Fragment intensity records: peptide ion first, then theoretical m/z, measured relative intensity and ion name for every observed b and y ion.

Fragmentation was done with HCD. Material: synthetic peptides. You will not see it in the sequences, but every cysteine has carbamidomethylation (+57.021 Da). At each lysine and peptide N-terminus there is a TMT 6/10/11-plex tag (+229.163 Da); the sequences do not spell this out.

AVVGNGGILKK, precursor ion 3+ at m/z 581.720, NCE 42
[301.207,100%] b1
[367.270,6%] y2^2+
[376.276,66%] y1
[400.276,84%] b2
[423.812,14%] y3^2+
[480.355,6%] y4^2+
[499.344,40%] b3
[508.865,7%] y5^2+
[537.376,14%] y6^2+
[556.366,19%] b4
[594.397,10%] y7^2+
[622.908,35%] y8^2+
[670.409,13%] b5
[672.442,33%] y9^2+
[684.442,9%] b10^2+
[721.977,15%] y10^2+
[727.430,8%] b6
[733.534,13%] y2
[784.451,26%] b7
[846.618,13%] y3
[897.536,12%] b8
[959.702,3%] y4
[1010.620,9%] b9
[1016.723,4%] y5
[1073.745,6%] y6
[1187.788,7%] y7
[1244.809,11%] y8
[1343.877,3%] y9

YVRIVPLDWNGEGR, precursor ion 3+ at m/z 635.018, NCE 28
[232.140,25%] y2
[593.363,100%] b8^2+
[718.327,25%] y6
[836.456,25%] b12^2+

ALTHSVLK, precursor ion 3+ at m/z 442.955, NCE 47
[301.207,95%] b1
[326.703,10%] b4^2+
[370.219,6%] b5^2+
[376.276,55%] y1
[414.291,100%] b2
[489.360,42%] y2
[515.339,79%] b3
[588.428,8%] y3
[652.398,2%] b4
[675.460,7%] y4

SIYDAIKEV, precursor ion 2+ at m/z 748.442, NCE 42
[317.202,71%] b1
[430.286,35%] b2
[593.350,17%] b3
[604.387,35%] y3
[625.381,7%] b7^2+
[689.903,3%] b8^2+
[708.377,100%] b4
[717.471,10%] y4
[779.414,52%] b5
[788.508,25%] y5
[892.498,19%] b6
[903.535,13%] y6
[1066.598,12%] y7
[1179.682,3%] y8